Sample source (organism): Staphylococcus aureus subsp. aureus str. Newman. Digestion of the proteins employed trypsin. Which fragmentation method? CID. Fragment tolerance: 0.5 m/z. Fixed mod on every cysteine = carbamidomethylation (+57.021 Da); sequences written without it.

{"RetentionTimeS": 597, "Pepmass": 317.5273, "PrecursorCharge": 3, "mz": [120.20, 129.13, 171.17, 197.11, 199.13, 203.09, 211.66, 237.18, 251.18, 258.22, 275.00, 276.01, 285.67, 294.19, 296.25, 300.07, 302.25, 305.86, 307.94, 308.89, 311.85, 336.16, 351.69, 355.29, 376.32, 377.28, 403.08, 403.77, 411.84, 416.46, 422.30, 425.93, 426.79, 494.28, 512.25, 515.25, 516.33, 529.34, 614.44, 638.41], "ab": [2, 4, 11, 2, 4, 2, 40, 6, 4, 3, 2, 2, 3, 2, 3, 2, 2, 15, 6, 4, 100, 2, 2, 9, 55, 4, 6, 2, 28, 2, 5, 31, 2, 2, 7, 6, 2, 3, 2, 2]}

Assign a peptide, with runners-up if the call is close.
KLASEFKK
Confidence: 0.99

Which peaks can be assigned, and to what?
* 422.30 = y3
* 211.66 = y3++
* 355.29 = y6++
* 411.84 = y7++
* 529.34 = b5
* 129.13 = y1-H2O
* 258.22 = y2-NH3
* 296.25 = b3-NH3
* 512.25 = b5-NH3
* 311.85 = precursor-H2O+++

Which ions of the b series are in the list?
b5.

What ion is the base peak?
The signal at m/z 311.85 corresponds to precursor-H2O+++, namely the whole peptide after loss of water.